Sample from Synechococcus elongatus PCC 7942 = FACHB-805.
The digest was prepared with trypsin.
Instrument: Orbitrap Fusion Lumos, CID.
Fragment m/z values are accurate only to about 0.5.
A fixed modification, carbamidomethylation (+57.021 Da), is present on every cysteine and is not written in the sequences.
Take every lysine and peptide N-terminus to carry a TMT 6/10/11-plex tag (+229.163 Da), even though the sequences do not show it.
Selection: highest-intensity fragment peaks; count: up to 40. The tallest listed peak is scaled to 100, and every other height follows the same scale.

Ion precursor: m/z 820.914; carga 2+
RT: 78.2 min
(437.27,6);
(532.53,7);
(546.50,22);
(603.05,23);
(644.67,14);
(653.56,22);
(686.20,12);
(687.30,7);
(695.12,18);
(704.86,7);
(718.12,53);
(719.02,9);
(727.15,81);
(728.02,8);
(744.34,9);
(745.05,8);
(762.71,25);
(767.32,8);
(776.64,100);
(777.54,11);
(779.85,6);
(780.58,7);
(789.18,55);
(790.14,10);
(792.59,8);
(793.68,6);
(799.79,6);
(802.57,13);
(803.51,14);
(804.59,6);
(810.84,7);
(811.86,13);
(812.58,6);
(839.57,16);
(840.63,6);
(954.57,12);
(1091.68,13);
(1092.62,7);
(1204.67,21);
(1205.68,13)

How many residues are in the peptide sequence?
Residues: 12.

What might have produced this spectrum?
1) FALYDDHITM[Oxidation]VA, probability 0.98

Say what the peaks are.
437.27: y4; 802.57: y7; 839.57: b5; 954.57: b6; 1091.68: b7; 546.50: b7++; 1204.67: b8; 603.05: b8++; 653.56: b9++; 727.15: b10++; 776.64: b11++; 718.12: b10-H2O++; 811.86: precursor-H2O++; 840.63: b5 isotope; 1092.62: b7 isotope; 1205.68: b8 isotope

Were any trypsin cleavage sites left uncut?
None were missed.